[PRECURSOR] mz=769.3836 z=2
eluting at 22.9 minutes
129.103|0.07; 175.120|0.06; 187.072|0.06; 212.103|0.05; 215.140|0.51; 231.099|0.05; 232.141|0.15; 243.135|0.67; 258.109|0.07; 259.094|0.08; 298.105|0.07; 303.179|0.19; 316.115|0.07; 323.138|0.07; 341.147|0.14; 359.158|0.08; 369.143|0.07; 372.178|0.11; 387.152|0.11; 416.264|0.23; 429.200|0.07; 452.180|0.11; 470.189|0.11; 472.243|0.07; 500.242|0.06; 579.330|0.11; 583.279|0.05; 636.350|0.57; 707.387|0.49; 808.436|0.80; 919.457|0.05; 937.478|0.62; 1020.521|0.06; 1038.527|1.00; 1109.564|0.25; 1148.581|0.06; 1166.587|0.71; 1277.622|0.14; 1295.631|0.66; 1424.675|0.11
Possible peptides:
1) IEEGATETAGYLAGR (99%)
Modifications: none; Molecular formula: C65H104N18O25; Mass error: +6.9 ppm; Share of listed intensity explained: 92%; Source protein: (4Fe-4S)-binding protein (C3Y92_04250, A0A4P6HHA3); Residues: 136-150; Neutral mass: 1536.753 Da; Order not shown by the fragments: none
Fragment assignments: 1038.527 -> y10, 808.436 -> y8, 1166.587 -> y12, 243.135 -> b2, 1295.631 -> y13, 937.478 -> y9, 636.350 -> y6, 215.140 -> a2, 707.387 -> y7, 1109.564 -> y11, 416.264 -> y4, 303.179 -> y3, 232.141 -> y2, 1277.622 -> y13-H2O, 387.152 -> int EEGA, 579.330 -> y5, 372.178 -> b3, 1424.675 -> y14, 259.094 -> int EE, 359.158 -> int EGAT, 472.243 -> a5, 258.109 -> int EGA, 429.200 -> b4, 316.115 -> int EEG, 298.105 -> int EEG-H2O, 1148.581 -> y12-H2O, 1020.521 -> y10-H2O, 175.120 -> y1, 187.072 -> int EG, 500.242 -> b5, 583.279 -> b6-H2O, 231.099 -> int TE

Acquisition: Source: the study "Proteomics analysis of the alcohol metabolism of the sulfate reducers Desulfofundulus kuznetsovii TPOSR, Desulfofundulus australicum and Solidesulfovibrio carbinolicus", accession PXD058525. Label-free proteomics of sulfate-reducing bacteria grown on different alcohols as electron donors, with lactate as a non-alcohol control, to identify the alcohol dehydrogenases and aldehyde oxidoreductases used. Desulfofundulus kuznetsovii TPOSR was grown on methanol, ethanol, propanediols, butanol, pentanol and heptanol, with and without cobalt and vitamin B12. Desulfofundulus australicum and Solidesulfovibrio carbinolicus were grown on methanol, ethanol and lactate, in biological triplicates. Experimental condition: material: cells; genotype: wild type; treatment: electron donor: methanol; dose: 20 mM; medium: sulfate basal medium with cobalt and vitamin B12; time: mid-exponential phase. Peptides were generated by digestion with trypsin. Measured on Orbitrap Exploris 480 (HCD).